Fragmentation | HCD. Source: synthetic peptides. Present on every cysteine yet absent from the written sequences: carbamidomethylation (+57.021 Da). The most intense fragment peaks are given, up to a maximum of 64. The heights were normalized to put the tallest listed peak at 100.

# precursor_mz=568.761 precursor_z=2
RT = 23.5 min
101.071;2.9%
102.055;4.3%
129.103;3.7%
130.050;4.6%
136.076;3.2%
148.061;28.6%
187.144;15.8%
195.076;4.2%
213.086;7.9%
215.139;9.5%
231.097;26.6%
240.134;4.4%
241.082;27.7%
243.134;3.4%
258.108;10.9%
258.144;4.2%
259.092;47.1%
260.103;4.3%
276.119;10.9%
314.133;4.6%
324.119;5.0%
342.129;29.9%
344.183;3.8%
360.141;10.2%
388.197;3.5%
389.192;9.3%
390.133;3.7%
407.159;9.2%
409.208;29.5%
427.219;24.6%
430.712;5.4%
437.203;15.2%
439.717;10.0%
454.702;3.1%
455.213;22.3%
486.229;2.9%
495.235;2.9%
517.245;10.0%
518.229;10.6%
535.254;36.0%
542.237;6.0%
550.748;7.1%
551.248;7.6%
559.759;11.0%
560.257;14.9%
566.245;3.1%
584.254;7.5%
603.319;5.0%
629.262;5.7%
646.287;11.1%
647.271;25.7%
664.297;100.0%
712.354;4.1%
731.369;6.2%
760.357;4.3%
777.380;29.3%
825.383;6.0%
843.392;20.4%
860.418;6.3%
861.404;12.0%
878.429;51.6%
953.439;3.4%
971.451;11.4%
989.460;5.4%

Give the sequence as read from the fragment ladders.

The uncharged mass of the precursor at m/z 568.761 (2+) is 1135.507 Da.

y series, C-terminal end first, starting from the mass of water plus a proton (19.018):
y1 148.061: +129.043 = E
y2 276.119: +128.058 = Q
y3 407.159: +131.040 = M
y4 535.254: +128.095 = K
y5 664.297: +129.043 = E
y6 777.380: +113.083 = L/I
y7 878.429: +101.049 = T
Subtracting the last y ion from MH+: 258.09 = a gap consistent with E + E

b ions read from the N-terminal end; the starting point is a proton (1.007):
b2 259.092: +258.085 = a gap consistent with E + E
b3 360.141: +101.049 = T
b? 861.404: +501.263 = an open gap
b? 989.460: +128.056 = Q
MH+ - H2O - last b ion: 129.04 = E

Reading, N- to C-terminus: [gap 258.085]TLEKMQE (unresolved stretches are given as masses). Read L as L or I.

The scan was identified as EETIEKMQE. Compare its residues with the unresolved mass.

EE weighs 258.085, for the gap of 258.085.
Calculated mass 1135.507 Da; observed 1135.507 Da.

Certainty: 99%
Annotated peaks:
imm. Q 101.071
a1 102.055
y1-H2O 130.050
y1 148.061
int(TI-CO) 187.144
int(TI) 215.139
a2 231.097
int(EK-H2O) 240.134
b2-H2O 241.082
int(IE) 243.134
y2-H2O 258.108
int(EK) 258.144
b2 259.092
y2 276.119
b3-H2O 342.129
int(ETI) 344.183
b3 360.141
y6^2+ 389.192
y3-NH3 390.133
y3 407.159
y7-H2O^2+ 430.712
y7^2+ 439.717
b4-H2O 455.213
b8-H2O^2+ 486.229
b8^2+ 495.235
y4-H2O 517.245
y4-NH3 518.229
y4 535.254
precursor-H2O^2+ 559.759
precursor-H2O^2+ M+1 560.257
b5-H2O 584.254
y5-H2O 646.287
y5-NH3 647.271
y5 664.297
b6-H2O 712.354
y6-NH3 760.357
y6 777.380
b7-H2O 843.392
y7-H2O 860.418
b7 861.404
y7 878.429
b8-H2O 971.451
b8 989.460